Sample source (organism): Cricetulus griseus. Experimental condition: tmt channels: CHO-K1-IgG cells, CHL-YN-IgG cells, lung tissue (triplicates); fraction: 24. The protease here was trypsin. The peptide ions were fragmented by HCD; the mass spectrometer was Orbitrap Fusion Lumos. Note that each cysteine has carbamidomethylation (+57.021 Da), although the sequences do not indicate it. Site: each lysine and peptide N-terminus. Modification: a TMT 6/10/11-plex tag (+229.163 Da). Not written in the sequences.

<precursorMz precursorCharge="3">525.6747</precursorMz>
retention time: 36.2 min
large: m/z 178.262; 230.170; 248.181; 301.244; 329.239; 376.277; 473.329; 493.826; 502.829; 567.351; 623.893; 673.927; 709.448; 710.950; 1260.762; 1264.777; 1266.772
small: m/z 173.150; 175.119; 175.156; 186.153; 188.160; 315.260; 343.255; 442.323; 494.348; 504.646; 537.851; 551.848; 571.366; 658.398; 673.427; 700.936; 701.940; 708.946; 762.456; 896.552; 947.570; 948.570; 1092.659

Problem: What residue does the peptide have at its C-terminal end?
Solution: K, that is, lysine.

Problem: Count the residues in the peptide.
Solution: A total of 8 residues.

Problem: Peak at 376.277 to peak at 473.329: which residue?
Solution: For a gap of 97.052, the match is proline (P), with residue mass 97.053.

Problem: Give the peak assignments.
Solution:
| m/z | ion |
|---|---|
| 376.277 | y1 |
| 473.329 | y2 |
| 502.829 | y5 2+ |
| 567.351 | y6 2+ |
| 623.893 | y7 2+ |
| 329.239 | b1 |
| 442.323 | b2 |
| 571.366 | b3 |
| 658.398 | b4 |
| 551.848 | b6 2+ |
| 493.826 | y5-H2O 2+ |
| 301.244 | a1 |
| 230.170 | tag ion |

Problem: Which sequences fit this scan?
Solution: VIESSKPK (99%)

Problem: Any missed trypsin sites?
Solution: None present.